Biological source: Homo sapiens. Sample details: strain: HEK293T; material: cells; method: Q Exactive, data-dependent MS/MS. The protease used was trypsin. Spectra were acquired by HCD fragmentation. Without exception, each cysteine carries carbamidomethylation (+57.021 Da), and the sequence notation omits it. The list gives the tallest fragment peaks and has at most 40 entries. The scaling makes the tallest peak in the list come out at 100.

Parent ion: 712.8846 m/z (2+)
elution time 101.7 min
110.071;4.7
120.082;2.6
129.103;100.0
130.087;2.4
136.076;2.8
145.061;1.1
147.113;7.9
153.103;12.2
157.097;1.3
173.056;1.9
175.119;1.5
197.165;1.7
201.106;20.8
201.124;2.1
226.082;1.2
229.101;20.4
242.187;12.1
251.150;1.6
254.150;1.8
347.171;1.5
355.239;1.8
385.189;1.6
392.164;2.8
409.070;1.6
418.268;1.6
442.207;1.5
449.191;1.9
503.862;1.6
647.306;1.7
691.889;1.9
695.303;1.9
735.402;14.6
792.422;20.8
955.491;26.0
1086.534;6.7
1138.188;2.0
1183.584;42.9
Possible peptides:
1. LKPMYGPGYTGLK [0.99]
Modified residues: none | Theoretical neutral mass: 1423.7534 Da | Matched intensity: 84% | Bond coverage: 7 of 12 | Protein: Ubiquitin carboxyl-terminal hydrolase 13 (USP13, Q92995) | Protein's organism: Homo sapiens | Neutral mass: 1423.755 Da | Residues the ladder does not order: L1-K2, P7-Y9, T10-L12
Ions assigned:
y1-H2O	129.10
y1-NH3	130.09
immonium Y	136.08
y1	147.11
internal-PM-CO	201.11
internal-PM	229.10
b2	242.19
internal-PMY	392.16
y4	418.27
y7	735.40
y8	792.42
y9	955.49
y10	1086.53
y11	1183.58